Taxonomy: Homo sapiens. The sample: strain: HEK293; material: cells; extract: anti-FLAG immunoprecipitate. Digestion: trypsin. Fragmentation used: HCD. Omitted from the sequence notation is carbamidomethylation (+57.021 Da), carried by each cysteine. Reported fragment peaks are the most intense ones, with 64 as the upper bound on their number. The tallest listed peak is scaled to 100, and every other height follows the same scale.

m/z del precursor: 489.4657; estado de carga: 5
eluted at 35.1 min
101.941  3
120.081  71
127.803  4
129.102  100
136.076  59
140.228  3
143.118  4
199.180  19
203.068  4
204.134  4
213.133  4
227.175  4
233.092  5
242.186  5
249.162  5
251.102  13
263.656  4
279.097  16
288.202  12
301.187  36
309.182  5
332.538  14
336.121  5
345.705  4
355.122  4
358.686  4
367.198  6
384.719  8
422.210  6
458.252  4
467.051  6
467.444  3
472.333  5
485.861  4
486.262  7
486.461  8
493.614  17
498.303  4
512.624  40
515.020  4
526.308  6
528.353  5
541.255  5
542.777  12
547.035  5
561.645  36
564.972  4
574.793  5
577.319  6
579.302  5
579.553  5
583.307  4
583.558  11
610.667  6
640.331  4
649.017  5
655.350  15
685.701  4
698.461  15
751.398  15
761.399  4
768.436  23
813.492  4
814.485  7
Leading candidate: LKEENFFGPKEEVKLETHIR
Estimated confidence: almost certain, 99%
PTMs: none
Calculated monoisotopic mass: 2442.2907 Da
Mass error: +0.6 ppm
Bonds covered: 11 of 19
Protein match: Insulin-like growth factor 2 mRNA-binding protein 1 (IGF2BP1, Q9NZI8)
Matched peaks: 120.081 F immonium, 512.624 y13³⁺, 561.645 y14³⁺, 768.436 y6, 493.614 y12³⁺, 751.398 y6-NH3, 655.350 y5, 332.538 y8³⁺, 288.202 y2, 384.719 y6²⁺, 610.667 y15³⁺, 526.308 y4, 242.186 b2, 263.656 y4²⁺, 485.861 prec-H2O⁵⁺, 583.307 internal PKEEV, 213.133 y3²⁺, 498.303 y8²⁺